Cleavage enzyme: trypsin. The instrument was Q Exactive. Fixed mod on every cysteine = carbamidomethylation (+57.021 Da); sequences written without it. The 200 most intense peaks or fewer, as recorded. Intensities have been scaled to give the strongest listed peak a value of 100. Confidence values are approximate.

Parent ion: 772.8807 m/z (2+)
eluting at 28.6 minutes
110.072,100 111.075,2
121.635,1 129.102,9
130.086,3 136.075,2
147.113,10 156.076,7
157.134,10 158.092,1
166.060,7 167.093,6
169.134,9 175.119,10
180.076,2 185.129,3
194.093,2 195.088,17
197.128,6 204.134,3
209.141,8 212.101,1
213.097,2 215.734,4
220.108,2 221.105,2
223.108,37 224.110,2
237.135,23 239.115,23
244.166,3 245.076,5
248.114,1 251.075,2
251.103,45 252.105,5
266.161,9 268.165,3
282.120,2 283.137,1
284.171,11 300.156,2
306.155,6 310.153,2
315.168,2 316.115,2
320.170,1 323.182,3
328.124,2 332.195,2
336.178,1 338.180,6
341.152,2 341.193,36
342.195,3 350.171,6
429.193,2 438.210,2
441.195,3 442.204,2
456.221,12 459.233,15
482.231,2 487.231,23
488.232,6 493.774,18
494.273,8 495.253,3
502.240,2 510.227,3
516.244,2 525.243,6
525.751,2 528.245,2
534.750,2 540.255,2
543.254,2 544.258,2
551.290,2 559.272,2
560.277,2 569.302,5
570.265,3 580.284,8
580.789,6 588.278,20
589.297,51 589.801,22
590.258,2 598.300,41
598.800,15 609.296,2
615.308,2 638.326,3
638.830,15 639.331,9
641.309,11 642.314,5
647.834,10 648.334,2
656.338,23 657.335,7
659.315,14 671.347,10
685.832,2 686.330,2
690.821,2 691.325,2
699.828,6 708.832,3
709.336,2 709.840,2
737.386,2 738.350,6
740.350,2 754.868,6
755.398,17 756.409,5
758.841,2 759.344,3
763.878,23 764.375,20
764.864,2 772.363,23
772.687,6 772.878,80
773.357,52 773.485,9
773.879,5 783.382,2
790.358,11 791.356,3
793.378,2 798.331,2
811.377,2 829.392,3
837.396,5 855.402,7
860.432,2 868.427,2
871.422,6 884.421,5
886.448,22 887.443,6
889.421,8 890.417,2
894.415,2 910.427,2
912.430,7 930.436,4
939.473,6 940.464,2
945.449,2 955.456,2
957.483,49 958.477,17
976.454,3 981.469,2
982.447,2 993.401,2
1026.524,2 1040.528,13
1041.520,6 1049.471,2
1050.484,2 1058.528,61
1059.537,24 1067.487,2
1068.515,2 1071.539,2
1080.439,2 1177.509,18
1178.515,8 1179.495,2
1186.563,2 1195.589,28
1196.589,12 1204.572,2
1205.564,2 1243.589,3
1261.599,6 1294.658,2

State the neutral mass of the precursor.
In daltons, 1543.747, from (m/z − 1.00728) × 2.

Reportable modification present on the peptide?
Negative.

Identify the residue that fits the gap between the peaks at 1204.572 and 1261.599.
The distance between the peaks is 57.027, which fits the residue mass of glycine (G), 57.021.

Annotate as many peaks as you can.
147.113,y1+
284.171,y2+
341.193,y3+
456.221,y4+
569.302,y5+
656.338,y6+
755.398,y7+
886.448,y8+
957.483,y9+
1058.528,y10+
1195.589,y11+
598.300,y11++
1294.658,y12+
647.834,y12++
251.103,b2+
350.171,b3+
487.231,b4+
588.278,b5+
659.315,b6+
790.358,b7+
889.421,b8+
976.454,b9+
1204.572,b11+
1261.599,b12+
699.828,b13++
129.102,y1-H2O+
130.086,y1-NH3+
266.161,y2-H2O+
323.182,y3-H2O+
438.210,y4-H2O+
551.290,y5-H2O+
638.326,y6-H2O+
737.386,y7-H2O+
868.427,y8-H2O+
939.473,y9-H2O+
940.464,y9-NH3+
1040.528,y10-H2O+
589.297,y11-H2O++
638.830,y12-H2O++
570.265,b5-H2O+
641.309,b6-H2O+
871.422,b8-H2O+
1071.539,b10-H2O+
1186.563,b11-H2O+
1243.589,b12-H2O+
690.821,b13-H2O++
223.108,a2+
459.233,a4+
763.878,precursor-H2O++
772.878,precursor++
167.093,internal GH-CO
195.088,internal GH
209.141,internal VH-CO
221.105,internal HT-H2O
237.135,internal VH
239.115,internal HT
310.153,internal HTA
320.170,internal VHT-H2O
338.180,internal VHT
441.195,internal HTAM
110.072,immonium H
136.075,immonium Y
111.075,immonium H isotope
224.110,a2+ isotope
252.105,b2+ isotope
342.195,y3+ isotope
488.232,b4+ isotope
589.801,y11-H2O++ isotope
598.800,y11++ isotope
639.331,y12-H2O++ isotope
642.314,b6-H2O+ isotope
648.334,y12++ isotope
691.325,b13-H2O++ isotope
764.375,precursor-H2O++ isotope
791.356,b7+ isotope
887.443,y8+ isotope
890.417,b8+ isotope
1059.537,y10+ isotope
1196.589,y11+ isotope
1205.564,b11+ isotope

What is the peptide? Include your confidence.
SYVHTAMVSLDGHK
Confidence in the match: secure, 99%
Other contenders: none

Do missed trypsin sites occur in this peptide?
No site was missed.